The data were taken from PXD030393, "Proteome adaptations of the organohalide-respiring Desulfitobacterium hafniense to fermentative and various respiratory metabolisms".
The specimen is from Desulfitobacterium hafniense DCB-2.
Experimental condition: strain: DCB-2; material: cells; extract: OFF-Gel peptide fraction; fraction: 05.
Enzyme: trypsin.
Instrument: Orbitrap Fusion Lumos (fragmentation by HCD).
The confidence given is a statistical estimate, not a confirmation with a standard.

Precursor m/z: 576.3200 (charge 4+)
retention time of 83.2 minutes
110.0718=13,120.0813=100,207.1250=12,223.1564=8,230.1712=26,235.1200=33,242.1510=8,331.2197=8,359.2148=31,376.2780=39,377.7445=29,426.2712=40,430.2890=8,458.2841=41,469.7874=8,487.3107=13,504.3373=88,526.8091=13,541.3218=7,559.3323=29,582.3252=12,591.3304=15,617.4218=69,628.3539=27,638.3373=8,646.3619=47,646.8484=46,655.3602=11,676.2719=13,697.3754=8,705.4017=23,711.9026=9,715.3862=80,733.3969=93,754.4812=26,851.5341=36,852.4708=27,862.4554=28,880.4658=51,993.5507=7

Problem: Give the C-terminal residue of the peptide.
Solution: Lysine, K.

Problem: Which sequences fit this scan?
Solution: (tmt)-EVTSSFLQENSPHIQK(tmt)
Certainty: 99%

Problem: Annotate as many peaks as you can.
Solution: 120.0813 [imm. F], 733.3969 [b5], 504.3373 [y2], 715.3862 [b5-H2O], 617.4218 [y3], 880.4658 [b6], 646.3619 [b4], 646.8484 [y9-NH3++], 458.2841 [b2], 426.2712 [y5++], 376.2780 [y1], 851.5341 [y5], 235.1200 [int PH], 359.2148 [b1], 377.7445 [y4++], 559.3323 [b3], 862.4554 [b6-H2O], 852.4708 [a6], 628.3539 [b4-H2O], 230.1712 [tag ion], 754.4812 [y4], 705.4017 [a5], 591.3304 [y8++], 110.0718 [imm. H], 526.8091 [y7++], 487.3107 [y2-NH3], 207.1250 [int PH-CO], 582.3252 [y8-H2O++], 655.3602 [y9++], 711.9026 [y10++], 242.1510 [int LQ], 469.7874 [y6++], 331.2197 [a1], 430.2890 [a2], 541.3218 [b3-H2O], 993.5507 [b7]

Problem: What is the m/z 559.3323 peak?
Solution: The ion observed at m/z 559.3323 is b3. It represents the first 3 residues (EVT), charge 1+.

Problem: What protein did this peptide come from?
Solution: Putative cell wall binding repeat 2-containing protein (Dhaf_2155, B8FS51), residues 300 to 315.